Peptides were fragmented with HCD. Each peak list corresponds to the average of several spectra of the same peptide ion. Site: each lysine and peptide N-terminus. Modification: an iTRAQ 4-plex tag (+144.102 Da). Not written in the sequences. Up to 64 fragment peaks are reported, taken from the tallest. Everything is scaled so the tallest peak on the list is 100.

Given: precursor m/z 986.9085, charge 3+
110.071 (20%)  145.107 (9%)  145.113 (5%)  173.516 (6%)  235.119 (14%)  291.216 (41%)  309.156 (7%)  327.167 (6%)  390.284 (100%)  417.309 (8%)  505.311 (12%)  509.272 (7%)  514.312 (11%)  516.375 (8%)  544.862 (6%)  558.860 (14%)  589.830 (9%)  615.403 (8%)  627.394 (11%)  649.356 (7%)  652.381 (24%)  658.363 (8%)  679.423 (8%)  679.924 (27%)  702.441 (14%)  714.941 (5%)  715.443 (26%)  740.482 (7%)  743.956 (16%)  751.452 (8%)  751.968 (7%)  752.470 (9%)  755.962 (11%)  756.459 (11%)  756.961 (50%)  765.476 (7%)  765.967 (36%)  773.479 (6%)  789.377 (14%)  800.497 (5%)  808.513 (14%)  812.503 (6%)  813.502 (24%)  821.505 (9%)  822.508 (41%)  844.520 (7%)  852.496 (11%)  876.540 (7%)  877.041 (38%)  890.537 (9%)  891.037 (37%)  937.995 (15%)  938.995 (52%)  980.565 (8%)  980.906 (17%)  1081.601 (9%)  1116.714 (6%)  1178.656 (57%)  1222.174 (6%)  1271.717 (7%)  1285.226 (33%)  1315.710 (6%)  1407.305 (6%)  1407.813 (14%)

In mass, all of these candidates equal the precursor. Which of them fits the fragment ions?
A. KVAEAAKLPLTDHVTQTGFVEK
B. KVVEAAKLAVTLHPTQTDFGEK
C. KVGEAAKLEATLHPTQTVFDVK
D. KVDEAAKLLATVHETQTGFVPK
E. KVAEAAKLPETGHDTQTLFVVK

Choice C, KVGEAAKLEATLHPTQTVFDVK.

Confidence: secure, 99%
Fragment annotation:
* 110.071 = immonium H
* 145.107 = tag ion
* 235.119 = internal HP
* 291.216 = y_1
* 309.156 = internal PTQ-H2O
* 327.167 = internal PTQ
* 390.284 = y_2
* 417.309 = b_1
* 505.311 = y_3
* 516.375 = b_2
* 558.860 = b_7++
* 589.830 = y_9++
* 615.403 = b_8++
* 649.356 = y_10-H2O++
* 652.381 = y_4
* 658.363 = y_10++
* 679.924 = b_9++
* 702.441 = b_4
* 715.443 = b_10++
* 751.452 = y_5
* 756.961 = b_11-H2O++
* 765.967 = b_11++
* 773.479 = b_5
* 813.502 = b_12-H2O++
* 822.508 = b_12++
* 844.520 = b_6
* 852.496 = y_6
* 891.037 = b_13++
* 980.565 = y_7
* 980.906 = parent-H2O+++
* 1081.601 = y_8
* 1116.714 = b_7
* 1178.656 = y_9
* 1222.174 = y_20++
* 1271.717 = y_21++
* 1285.226 = b_20++
* 1315.710 = y_10